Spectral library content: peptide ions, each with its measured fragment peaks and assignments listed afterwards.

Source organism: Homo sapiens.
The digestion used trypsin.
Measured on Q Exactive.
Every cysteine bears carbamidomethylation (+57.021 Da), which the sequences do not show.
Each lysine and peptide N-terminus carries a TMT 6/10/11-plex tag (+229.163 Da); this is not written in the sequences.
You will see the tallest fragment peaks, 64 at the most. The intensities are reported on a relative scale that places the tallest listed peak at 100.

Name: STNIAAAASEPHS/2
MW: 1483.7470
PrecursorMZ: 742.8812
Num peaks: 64
110.071 31 H immonium
115.086 5
116.070 3
136.075 3
140.081 3
149.074 3
158.092 4
166.061 8
172.096 5
175.119 28
175.156 4
176.159 9
188.159 14
200.092 3
207.124 8
225.097 6 y2-18
229.166 3
230.170 100 whole tag
235.118 29
240.098 3
243.108 17 y2
248.180 6
253.092 5
255.145 7
258.108 3
260.105 5
272.171 46
301.243 8
317.202 3 b1
322.150 6 y3-18
323.190 3
329.238 8
340.161 9 y3
343.209 3
344.212 8
358.710 9
376.275 39
394.229 6
418.249 4 b2
447.311 7
457.297 3
473.328 36
492.302 4
504.297 3 a3
518.350 3
532.292 19 b3
585.354 4
617.380 9 a4
639.391 4
643.434 3
645.376 17 b4
664.349 6
714.398 3
716.412 20 b5
759.454 3 a6
787.449 16 b6
793.392 3
858.485 12 b7
899.475 3
929.522 7 b8
998.548 3 b9-18
1016.555 3 b9
1156.532 3
1327.628 4
Est. probability: 99%

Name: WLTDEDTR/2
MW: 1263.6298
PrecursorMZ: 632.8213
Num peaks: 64
110.071 4
112.087 5 R-17 immonium
113.070 2
115.086 6
116.070 6
120.080 3
132.101 2
136.076 3
144.077 4
158.092 14 y1-17
159.091 5 W immonium
171.076 2
175.119 31 y1
175.156 3
176.159 7
187.144 3 LT-28 internal
188.159 11
199.071 3 TD-18 internal
201.123 3
215.114 3
215.139 3 LT internal
217.081 5 TD internal
230.170 58 whole tag
232.140 9
233.149 4
241.129 3
245.076 3 DE internal
258.156 4 y2-18
259.140 12 y2-17
276.166 100 y2
329.238 2
344.211 3
360.103 2 DED internal
369.199 2
374.166 2 y3-17
376.276 6
388.254 11 a1
416.249 21 b1
431.244 3
457.252 4
458.281 5
501.338 3 a2
518.277 4
520.235 9 y4
526.188 3
528.288 2
529.332 9 b2
622.348 2
630.382 3 b3
705.376 4
715.357 2
722.392 3
733.367 4
745.407 17 b4
804.405 2
846.456 2 a5
849.394 4 y7
874.450 4 b5
919.430 16
989.474 11 b6
1035.473 2
1089.488 3
1106.513 6
1107.507 10
Est. probability: 99%

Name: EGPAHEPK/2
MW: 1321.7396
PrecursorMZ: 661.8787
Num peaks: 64
110.071 23 H immonium
115.086 3
116.070 3
157.132 3
158.092 5
158.136 7
159.133 5
175.119 8
175.156 7
176.160 14
186.123 5
188.160 17
230.170 85 whole tag
239.114 3 HE-28 internal
245.124 3
249.098 3 HE-18 internal
267.109 5 HE internal
315.203 4
315.258 3
316.201 5
331.217 21 a1
333.188 4
335.183 5
343.254 3
359.213 29 b1
363.177 3 GPAH internal
366.140 2
376.275 23 y1
388.239 5 a2
416.234 19 b2
435.198 5 PAHE internal
464.225 5
466.771 12
471.313 3
473.328 100 y2
492.220 10
503.293 2
513.287 8 b3
556.329 21 a4
564.256 3
584.324 24 b4
584.362 10 y3-18
590.289 4
600.356 9
602.371 13 y3
630.343 3
665.302 3
671.393 3
692.300 5
693.299 5
693.387 32 a5
721.382 31 b5
739.428 8 y4
757.387 3
774.411 5
775.408 8
810.463 3 y5
822.430 13 a6
850.424 26 b6
907.521 4 y6
964.539 7 y7
1147.590 4
1164.616 9
1165.621 16
Est. probability: 99%